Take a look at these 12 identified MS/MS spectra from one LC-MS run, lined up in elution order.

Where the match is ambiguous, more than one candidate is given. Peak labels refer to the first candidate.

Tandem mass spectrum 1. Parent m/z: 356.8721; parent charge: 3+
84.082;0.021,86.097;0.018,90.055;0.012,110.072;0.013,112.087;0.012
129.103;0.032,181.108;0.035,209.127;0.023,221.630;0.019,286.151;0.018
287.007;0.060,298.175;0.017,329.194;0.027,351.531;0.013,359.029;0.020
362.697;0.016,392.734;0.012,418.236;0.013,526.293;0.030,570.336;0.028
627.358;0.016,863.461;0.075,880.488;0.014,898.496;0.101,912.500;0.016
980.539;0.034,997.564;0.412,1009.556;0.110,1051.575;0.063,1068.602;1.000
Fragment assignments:
y1 +A 90.055
y5 570.336
y6 +G 627.358
y8 +ER 912.500
b2 +RE 286.151
b3^2 +R 221.630
b6^2 +GPQ 362.697
b7 +R 880.488
b7-NH3 863.461
p 1068.602
immonium R-NH3 112.087
Leading candidate: RERGPQRVA, probability 90%
Error: -0.3 ppm
Matched intensity: 54%
Cleavages seen: 7 of 8
Protein: Tumor necrosis factor ligand superfamily member 10 (TNFSF10, P50591)
Residues: 115-123
Order not shown by the fragments: P5-Q6

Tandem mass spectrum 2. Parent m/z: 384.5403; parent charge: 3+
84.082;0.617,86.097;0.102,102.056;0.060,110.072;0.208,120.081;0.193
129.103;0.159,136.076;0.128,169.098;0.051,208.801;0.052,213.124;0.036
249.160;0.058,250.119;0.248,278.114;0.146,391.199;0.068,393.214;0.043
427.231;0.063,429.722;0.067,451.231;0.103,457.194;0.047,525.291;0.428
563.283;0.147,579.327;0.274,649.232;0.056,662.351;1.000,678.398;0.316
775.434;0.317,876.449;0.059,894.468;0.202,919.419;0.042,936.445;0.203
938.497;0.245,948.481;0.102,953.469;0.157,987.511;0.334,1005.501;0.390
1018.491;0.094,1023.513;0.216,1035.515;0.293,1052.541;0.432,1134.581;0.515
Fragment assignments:
y3 +REF 451.231
y4 +K 579.327
y5 +V 678.398
y7 +SE 894.468
y8 +E 1023.513
y8-H2O 1005.501
b4-NH3 457.194
immonium K-NH3 84.082
immonium E 102.056
immonium F 120.081
Leading candidate: KESEVKREF, probability 99%
Error: +0.7 ppm
Matched intensity: 29%
Cleavages seen: 5 of 8
Protein: NEDD4-binding protein 1 (N4BP1, O75113)
Residues: 152-160
Order not shown by the fragments: S3-E4, R7-F9

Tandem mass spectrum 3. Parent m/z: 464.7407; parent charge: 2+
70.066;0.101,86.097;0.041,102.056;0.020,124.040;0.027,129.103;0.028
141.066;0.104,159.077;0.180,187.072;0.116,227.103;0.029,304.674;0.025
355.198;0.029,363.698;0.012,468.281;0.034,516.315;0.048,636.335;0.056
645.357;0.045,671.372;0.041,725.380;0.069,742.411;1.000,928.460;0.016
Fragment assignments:
y5 516.315
y6 +E 645.357
y7 +P 742.411
b2 +GE 187.072
y7-NH3 725.380
b6-H2O 636.335
a2 159.077
EP internal 227.103
PEK internal 355.198
PEKL internal 468.281
immonium P 70.066
immonium L/I 86.097
immonium E 102.056
Leading candidate: GEPEKLGQA, probability 90%
Error: +0.7 ppm
Matched intensity: 88%
Cleavages seen: 3 of 8
Protein: Vigilin (HDLBP, Q00341)
Residues: 345-353
Order not shown by the fragments: G1-E2, K5-A9

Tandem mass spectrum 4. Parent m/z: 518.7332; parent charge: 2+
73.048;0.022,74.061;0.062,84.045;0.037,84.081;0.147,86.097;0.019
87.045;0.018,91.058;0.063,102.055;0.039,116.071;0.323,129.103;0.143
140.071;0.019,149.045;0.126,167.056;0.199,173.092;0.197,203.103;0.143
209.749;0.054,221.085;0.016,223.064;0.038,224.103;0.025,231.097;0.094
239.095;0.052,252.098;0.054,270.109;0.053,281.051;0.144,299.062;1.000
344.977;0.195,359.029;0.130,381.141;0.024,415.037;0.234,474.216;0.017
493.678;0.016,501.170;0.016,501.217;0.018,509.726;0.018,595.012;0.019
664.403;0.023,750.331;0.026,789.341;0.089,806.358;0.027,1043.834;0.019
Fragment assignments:
y1 +P 116.071
y2 +G 173.092
y7 806.358
b2 +TE 231.097
b4 +KD 474.216
b6 +FE 750.331
y3-NH3 270.109
y7-NH3 789.341
a1 74.061
a2 203.103
p-H2O^2 509.726
immonium E-H2O 84.045
immonium K-NH3 84.081
immonium E 102.055
Leading candidate: TEKDFENGP, probability 99%
Error: +0.9 ppm
Matched intensity: 32%
Cleavages seen: 5 of 8
Protein: Ribonuclease kappa (RNASEK, Q6P5S7)
Residues: 86-94
Order not shown by the fragments: T1-E2, K3-D4, F5-E6

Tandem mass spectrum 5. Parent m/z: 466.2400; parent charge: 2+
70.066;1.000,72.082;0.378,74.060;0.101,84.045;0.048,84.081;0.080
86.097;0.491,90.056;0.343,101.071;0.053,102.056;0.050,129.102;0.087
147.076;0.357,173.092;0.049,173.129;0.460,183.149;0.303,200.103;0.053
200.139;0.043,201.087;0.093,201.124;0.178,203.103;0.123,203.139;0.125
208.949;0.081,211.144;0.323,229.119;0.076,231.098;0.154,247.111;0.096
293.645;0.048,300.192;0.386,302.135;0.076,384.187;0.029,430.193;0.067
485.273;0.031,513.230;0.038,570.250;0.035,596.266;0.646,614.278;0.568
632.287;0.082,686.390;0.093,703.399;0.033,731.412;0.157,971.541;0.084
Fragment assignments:
y1 +A 90.056
y2 +L 203.139
y3 +P 300.192
b2 +TE 231.098
b3 +A 302.135
b4 +Q 430.193
b6 +TT 632.287
b5-H2O 513.230
b6-H2O 614.278
a1 74.060
a2 203.103
EA-CO internal 173.092
PL-CO internal 183.149
AQ internal 200.103
EA internal 201.087
PL internal 211.144
immonium P 70.066
immonium E-H2O 84.045
immonium L/I 86.097
immonium Q 101.071
immonium E 102.056
Leading candidate: TEAQTTPLA, probability 99%
Error: -0.4 ppm
Matched intensity: 60%
Cleavages seen: 6 of 8
Protein: P-selectin glycoprotein ligand 1 (SELPLG, Q14242)
Order not shown by the fragments: T1-E2

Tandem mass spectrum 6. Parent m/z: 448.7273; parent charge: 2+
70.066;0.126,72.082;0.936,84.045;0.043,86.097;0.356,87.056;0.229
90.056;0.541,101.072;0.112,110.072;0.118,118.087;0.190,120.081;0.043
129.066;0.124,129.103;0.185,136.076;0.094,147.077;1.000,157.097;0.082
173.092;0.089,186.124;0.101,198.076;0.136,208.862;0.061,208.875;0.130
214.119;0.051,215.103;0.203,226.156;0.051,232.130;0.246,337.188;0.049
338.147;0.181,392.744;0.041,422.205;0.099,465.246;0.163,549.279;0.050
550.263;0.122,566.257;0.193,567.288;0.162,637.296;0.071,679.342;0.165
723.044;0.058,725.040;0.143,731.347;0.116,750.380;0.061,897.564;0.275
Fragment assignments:
y1 +A 90.056
y2 +G 147.077
b3 +AEH 338.147
b5 +LD 566.257
b6 +L 679.342
b7 +A 750.380
y2-H2O 129.066
a2 173.092
immonium E-H2O 84.045
immonium L/I 86.097
immonium H 110.072
Leading candidate: AEHLDLAGA, probability 99%
Error: +0.1 ppm
Matched intensity: 40%
Cleavages seen: 5 of 8
Protein: Liprin-beta-1 (PPFIBP1, Q86W92)
Residues: 552-560
Order not shown by the fragments: A1-H3, L4-D5

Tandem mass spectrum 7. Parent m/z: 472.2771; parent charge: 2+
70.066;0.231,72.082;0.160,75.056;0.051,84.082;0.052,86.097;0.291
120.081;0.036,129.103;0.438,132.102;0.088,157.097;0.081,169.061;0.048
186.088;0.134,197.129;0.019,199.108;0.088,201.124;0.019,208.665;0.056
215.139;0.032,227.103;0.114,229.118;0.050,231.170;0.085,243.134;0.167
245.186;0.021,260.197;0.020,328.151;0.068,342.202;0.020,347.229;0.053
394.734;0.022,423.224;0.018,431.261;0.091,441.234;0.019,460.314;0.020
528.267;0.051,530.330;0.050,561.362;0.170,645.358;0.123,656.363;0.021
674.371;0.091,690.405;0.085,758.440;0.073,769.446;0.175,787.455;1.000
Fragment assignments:
y1 +L 132.102
y2 +K 260.197
y3 +S 347.229
y4 +I 460.314
y5 +T 561.362
y6 +E 690.405
y7 +P 787.455
b2 +GV 157.097
y7-H2O 769.446
a2 129.103
VP internal 197.129
PE-CO internal 199.108
IS internal 201.124
TI internal 215.139
PE internal 227.103
PET internal 328.151
PETI internal 441.234
PETIS internal 528.267
PETISK internal 656.363
immonium P 70.066
immonium V 72.082
immonium K-NH3 84.082
immonium L/I 86.097
Leading candidate: GVPETISKL, probability 99%
Error: +1.1 ppm
Matched intensity: 74%
Cleavages seen: 7 of 8
Order not shown by the fragments: G1-V2

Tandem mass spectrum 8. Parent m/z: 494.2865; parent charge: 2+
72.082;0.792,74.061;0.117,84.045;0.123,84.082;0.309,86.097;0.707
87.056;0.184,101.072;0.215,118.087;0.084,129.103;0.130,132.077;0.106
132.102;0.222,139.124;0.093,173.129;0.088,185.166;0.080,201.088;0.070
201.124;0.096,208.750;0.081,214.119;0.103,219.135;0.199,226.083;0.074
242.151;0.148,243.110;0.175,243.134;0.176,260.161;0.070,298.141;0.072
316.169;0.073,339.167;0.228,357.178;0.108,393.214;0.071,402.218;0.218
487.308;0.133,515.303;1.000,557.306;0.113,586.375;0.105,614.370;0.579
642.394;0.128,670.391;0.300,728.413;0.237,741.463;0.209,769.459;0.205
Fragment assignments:
y1 +L 132.102
y2 +Q 260.161
b4 402.218
b5 +I 515.303
b6 +V 614.370
b7 +N 728.413
y2-H2O 242.151
y2-NH3 243.134
y3-NH3 357.178
a5 487.308
a6 586.375
VN internal 214.119
NQ internal 243.110
AMI internal 316.169
immonium V 72.082
immonium Q-NH3 84.045
immonium K-NH3 84.082
immonium L/I 86.097
immonium N 87.056
immonium Q 101.072
Leading candidate: KAAMIVNQL, probability 99%
Error: +0.2 ppm
Matched intensity: 69%
Cleavages seen: 5 of 8
Protein: Junction plakoglobin (JUP, P14923)
Residues: 161-169
Order not shown by the fragments: K1-M4

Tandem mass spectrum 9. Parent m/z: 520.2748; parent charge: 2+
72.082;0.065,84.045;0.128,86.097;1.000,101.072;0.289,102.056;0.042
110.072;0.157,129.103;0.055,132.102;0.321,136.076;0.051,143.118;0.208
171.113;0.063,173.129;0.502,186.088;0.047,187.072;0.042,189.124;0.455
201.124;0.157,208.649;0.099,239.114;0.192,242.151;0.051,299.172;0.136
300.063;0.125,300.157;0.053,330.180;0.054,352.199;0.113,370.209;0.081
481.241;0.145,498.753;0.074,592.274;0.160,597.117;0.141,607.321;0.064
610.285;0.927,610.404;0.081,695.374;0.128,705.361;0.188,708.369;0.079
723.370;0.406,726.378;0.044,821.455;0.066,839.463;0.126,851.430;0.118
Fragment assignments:
y1 +L 132.102
y2 +G 189.124
b2 +HT 239.114
b3 +I 352.199
b4 +E 481.241
b5 +E 610.285
b6 +I 723.370
b7 +Q 851.430
y2-H2O 171.113
y3-H2O 299.172
y3-NH3 300.157
b5-H2O 592.274
b6-H2O 705.361
a6 695.374
QG internal 186.088
IQ internal 242.151
immonium E-H2O 84.045
immonium L/I 86.097
immonium Q 101.072
immonium E 102.056
immonium H 110.072
Leading candidate: HTIEEIQGL, probability 99%
Error: +0.5 ppm
Matched intensity: 71%
Cleavages seen: 7 of 8
Protein: Alpha-actinin-1 (ACTN1, P12814)
Residues: 539-547
Order not shown by the fragments: H1-T2

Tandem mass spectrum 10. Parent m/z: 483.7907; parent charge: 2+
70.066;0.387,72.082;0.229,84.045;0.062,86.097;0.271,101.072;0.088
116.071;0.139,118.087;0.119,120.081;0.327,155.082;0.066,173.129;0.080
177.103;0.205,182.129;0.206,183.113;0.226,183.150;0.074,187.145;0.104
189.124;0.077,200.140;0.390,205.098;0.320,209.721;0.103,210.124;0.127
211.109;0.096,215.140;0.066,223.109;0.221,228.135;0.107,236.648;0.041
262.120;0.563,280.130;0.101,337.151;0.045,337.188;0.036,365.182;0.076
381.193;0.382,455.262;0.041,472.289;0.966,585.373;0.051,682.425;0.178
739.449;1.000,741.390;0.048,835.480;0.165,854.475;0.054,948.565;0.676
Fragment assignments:
y4 472.289
y4^2 236.648
y5 +L 585.373
y6 +P 682.425
y7 +G 739.449
b2 +QV 228.135
b8 835.480
y4-NH3 455.262
b2-H2O 210.124
b2-NH3 211.109
b4-NH3 365.182
a1 101.072
a2 200.140
GP internal 155.082
immonium P 70.066
immonium V 72.082
immonium Q-NH3 84.045
immonium L/I 86.097
Leading candidate: QVGPLPSRL, probability 99%
Error: +1.1 ppm
Matched intensity: 51%
Cleavages seen: 5 of 8
Protein: Beta-glucuronidase (GUSB, P08236)
Residues: 158-166
Order not shown by the fragments: Q1-V2, P6-R8

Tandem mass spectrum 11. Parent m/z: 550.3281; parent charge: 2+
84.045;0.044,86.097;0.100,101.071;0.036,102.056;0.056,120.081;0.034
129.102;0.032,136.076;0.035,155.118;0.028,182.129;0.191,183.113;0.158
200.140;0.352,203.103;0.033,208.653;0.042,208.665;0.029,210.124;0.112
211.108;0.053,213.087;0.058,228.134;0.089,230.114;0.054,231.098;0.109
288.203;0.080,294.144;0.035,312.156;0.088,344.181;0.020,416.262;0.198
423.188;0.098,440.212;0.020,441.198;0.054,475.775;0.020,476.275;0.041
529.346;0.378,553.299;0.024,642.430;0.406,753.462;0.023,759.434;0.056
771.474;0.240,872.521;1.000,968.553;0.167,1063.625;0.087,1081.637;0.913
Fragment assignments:
y2 +RL 288.203
y3 +Q 416.262
y4 +L 529.346
y5 +L 642.430
y6 +E 771.474
y7 +T 872.521
b2 +QV 228.134
b8 968.553
y6-H2O 753.462
b2-H2O 210.124
b2-NH3 211.108
b3-NH3 312.156
b4-H2O 440.212
b4-NH3 441.198
b5-H2O 553.299
b8-H2O^2 475.775
a1 101.071
a2 200.140
TE-CO internal 203.103
TE-H2O internal 213.087
TE internal 231.098
TEL internal 344.181
immonium E-H2O 84.045
immonium L/I 86.097
immonium E 102.056
Leading candidate: QVTELLQRL, probability 99%
Error: +1.8 ppm
Matched intensity: 67%
Cleavages seen: 7 of 8
Protein: Signal transducer and activator of transcription 2 (STAT2, P52630)
Residues: 303-311
Order not shown by the fragments: Q1-V2

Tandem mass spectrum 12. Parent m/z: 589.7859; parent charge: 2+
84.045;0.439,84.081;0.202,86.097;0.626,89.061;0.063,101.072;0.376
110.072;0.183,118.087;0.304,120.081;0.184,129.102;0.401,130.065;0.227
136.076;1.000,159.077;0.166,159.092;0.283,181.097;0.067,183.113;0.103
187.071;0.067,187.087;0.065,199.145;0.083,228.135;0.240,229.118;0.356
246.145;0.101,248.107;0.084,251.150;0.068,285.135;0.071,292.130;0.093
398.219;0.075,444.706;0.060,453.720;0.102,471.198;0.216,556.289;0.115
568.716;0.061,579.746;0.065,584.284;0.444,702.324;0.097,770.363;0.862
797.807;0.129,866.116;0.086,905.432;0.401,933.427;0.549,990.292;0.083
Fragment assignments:
y1 +V 118.087
y2 +Q 246.145
b2 +GE 187.071
b4 +FH 471.198
b5 +L 584.284
b6 +W 770.363
b7 +Y 933.427
y2-H2O 228.135
y2-NH3 229.118
a2 159.077
a5 556.289
a7 905.432
HL internal 251.150
FH internal 285.135
YQ internal 292.130
FHL internal 398.219
immonium E-H2O 84.045
immonium L/I 86.097
immonium Q 101.072
immonium H 110.072
immonium F 120.081
immonium Y 136.076
immonium W 159.092
Leading candidate: GEFHLWYQV, probability 99%
Error: +1.4 ppm
Matched intensity: 79%
Cleavages seen: 6 of 8
Protein: Tetratricopeptide repeat protein 7A (TTC7A, Q9ULT0)
Residues: 412-420
Order not shown by the fragments: G1-E2, F3-H4

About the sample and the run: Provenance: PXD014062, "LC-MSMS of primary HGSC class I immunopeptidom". Organism(s): Homo sapiens. Experimental condition: material: ovarian tumor tissue; clinical group: high-grade serous ovarian carcinoma; extract: MHC class I immunoprecipitated peptides (W6/32). These peptides were analyzed without prior protease digestion. The mass spectrometer was Q Exactive HF.